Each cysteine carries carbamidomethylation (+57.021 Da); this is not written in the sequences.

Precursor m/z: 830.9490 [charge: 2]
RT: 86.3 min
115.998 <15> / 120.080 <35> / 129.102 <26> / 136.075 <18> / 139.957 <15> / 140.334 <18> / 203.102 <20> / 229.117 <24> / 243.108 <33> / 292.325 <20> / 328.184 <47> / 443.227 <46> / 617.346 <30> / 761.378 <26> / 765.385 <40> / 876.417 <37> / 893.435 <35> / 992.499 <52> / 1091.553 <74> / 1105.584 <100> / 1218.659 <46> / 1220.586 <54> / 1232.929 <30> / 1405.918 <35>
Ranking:
- LSNQILVQENDFIK | 0.90
Calculated monoisotopic mass: 1659.8832 Da
Intensity explained: 51%
Backbone bonds with an ion: 5 of 13
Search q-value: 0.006
Precursor neutral mass: 1659.883 Da
Residues whose order the peaks leave open: L1-Q4, E9-K14
Fragment matches: {"1105.584": "y9", "992.499": "y8", "1218.659": "y10", "443.227": "b4", "765.385": "y6", "876.417": "y7-NH3", "893.435": "y7", "120.080": "imm F", "243.108": "internal NQ", "129.102": "y1-H2O"}

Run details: Conditions of this sample: organism: bacterioplankton community (unclassified bacteria); material: seawater, 0.2-3 µm filter fraction (free-living bacteria); setting: coastal North Sea, 1 m depth, spring phytoplankton bloom; time: sampling day 7; time of day: 9 pm (late); fraction: gel slice 20. Digestion enzyme: trypsin. Instrument: Q Exactive (fragmentation by HCD).